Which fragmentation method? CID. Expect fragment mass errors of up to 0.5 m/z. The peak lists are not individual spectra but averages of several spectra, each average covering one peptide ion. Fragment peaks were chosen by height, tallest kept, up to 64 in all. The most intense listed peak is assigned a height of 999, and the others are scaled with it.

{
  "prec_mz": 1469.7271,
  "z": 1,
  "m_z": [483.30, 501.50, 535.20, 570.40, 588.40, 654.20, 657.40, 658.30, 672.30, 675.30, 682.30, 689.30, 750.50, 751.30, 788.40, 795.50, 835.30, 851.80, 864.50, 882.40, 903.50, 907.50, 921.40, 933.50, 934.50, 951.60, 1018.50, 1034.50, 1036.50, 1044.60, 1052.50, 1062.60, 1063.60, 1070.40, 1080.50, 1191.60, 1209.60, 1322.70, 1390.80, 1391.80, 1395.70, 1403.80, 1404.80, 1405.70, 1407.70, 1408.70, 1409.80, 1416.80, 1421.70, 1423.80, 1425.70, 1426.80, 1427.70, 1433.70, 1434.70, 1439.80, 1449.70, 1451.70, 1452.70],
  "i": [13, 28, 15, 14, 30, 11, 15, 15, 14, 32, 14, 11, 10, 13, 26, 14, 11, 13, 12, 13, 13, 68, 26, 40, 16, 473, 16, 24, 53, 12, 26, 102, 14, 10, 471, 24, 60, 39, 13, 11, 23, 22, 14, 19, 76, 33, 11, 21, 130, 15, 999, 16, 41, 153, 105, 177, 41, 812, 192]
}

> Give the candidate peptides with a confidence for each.
1. FLEEYLSSTPQR (0.99)

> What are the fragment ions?
675.30 = y6 | 788.40 = y7 | 1080.50 = y9 | 1209.60 = y10 | 1322.70 = y11 | 1062.60 = y9-18 | 1052.50 = b9-18 | 951.60 = y8 or b8-18 | 1451.70 = precursor-18 | 1063.60 = y9-18 iso1